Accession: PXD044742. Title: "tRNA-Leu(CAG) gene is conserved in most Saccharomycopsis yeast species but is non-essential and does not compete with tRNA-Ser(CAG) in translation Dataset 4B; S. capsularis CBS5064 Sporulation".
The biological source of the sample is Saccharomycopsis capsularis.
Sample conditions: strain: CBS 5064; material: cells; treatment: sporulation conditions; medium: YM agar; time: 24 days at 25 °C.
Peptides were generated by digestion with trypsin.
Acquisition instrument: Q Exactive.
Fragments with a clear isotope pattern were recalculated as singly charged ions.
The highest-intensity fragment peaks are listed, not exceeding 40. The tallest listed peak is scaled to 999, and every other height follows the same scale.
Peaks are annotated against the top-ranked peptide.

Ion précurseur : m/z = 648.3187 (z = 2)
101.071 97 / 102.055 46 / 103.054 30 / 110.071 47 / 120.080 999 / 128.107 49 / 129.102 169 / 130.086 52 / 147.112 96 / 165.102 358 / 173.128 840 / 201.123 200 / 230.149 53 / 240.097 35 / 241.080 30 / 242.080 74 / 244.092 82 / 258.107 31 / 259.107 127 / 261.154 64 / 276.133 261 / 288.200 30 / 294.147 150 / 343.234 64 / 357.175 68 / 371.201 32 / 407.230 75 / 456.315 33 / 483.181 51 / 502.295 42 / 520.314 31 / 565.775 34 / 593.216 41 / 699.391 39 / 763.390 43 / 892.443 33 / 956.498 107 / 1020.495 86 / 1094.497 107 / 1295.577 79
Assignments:
ion	m/z
y1	147.112
y2	294.147
y3	407.230
y4	520.314
y8	1020.495
b2	276.133
y1-H2O	129.102
y1-NH3	130.086
y2-CH4SO	230.149
y3-CH4SO	343.234
y4-CH4SO	456.315
y8-CH4SO	956.498
y9-H2O^2	565.775
b2-NH3	259.107
int(NEL)	357.175
Q immonium	101.071
E immonium	102.055
F immonium	120.080
Top candidate: FQEQNELLM[+15.9949]K - 0.99
Mods: oxidation on M9
Elemental formula: C56H90N14O19S
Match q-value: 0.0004
Source protein: Mitochondrial import inner membrane translocase subunit (DASC09_045290, A0AAV5QR44)
Precursor neutral mass: 1294.623 Da